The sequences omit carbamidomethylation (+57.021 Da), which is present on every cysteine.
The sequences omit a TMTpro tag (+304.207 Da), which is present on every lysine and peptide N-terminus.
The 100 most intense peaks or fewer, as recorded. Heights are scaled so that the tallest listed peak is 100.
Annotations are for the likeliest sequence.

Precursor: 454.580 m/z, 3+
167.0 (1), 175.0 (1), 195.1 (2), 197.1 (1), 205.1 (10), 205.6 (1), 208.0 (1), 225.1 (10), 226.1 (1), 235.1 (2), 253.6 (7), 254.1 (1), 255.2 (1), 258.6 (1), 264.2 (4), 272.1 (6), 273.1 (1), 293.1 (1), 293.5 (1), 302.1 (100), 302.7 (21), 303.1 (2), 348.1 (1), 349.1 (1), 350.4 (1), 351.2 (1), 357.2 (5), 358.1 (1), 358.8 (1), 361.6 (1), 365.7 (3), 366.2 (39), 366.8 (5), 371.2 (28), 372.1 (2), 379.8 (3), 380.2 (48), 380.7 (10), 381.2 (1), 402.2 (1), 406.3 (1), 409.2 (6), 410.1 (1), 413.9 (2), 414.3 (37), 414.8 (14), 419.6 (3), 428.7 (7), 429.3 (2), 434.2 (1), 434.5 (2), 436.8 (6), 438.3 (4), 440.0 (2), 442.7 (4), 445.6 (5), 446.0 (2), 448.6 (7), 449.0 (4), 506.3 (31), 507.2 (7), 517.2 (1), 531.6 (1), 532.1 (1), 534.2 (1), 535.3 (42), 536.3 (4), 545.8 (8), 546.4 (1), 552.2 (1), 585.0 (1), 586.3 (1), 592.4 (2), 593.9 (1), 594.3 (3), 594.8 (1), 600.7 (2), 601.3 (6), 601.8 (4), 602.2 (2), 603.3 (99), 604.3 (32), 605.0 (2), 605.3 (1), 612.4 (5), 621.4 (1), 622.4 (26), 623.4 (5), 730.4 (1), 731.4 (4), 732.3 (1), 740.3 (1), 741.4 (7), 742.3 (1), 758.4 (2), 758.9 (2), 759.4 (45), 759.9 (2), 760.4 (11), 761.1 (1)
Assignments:
* 272.1 = y2
* 409.2 = y3
* 205.1 = y3 2+
* 506.3 = y4
* 253.6 = y4 2+
* 603.3 = y5
* 302.1 = y5 2+
* 414.3 = y7 2+
* 535.3 = b2
* 622.4 = b3
* 759.4 = b4
* 380.2 = b4 2+
* 428.7 = b5 2+
* 545.8 = b7 2+
* 741.4 = b4-H2O
* 371.2 = y6 2+ or b4-H2O 2+
* 410.1 = y3 M+1
* 536.3 = b2 M+1
* 604.3 = y5 M+1
* 623.4 = b3 M+1
* 742.3 = b4-H2O M+1
Best match: TESHPPHPR [0.99]
PTMs: only the fixed ones
Molecular formula: C53[13C]7H93N17[15N]2O17
Explained intensity: 69%
Source protein: UTP--glucose-1-phosphate uridylyltransferase (KY5_3383c, A0A291Q9L7)
Protein positions: 2-10
Precursor neutral mass: 1360.718 Da
Order taken from the database: T1-E2, P8-R9

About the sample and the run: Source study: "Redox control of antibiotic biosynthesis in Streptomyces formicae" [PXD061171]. Organism: Streptomyces formicae. Experimental condition: material: whole-cell biomass; medium: SFM agar; time: 5 days growth. Protein cleavage by trypsin. MS/MS on Orbitrap Eclipse, fragmentation by CID. Fragment tolerance: 0.5 m/z.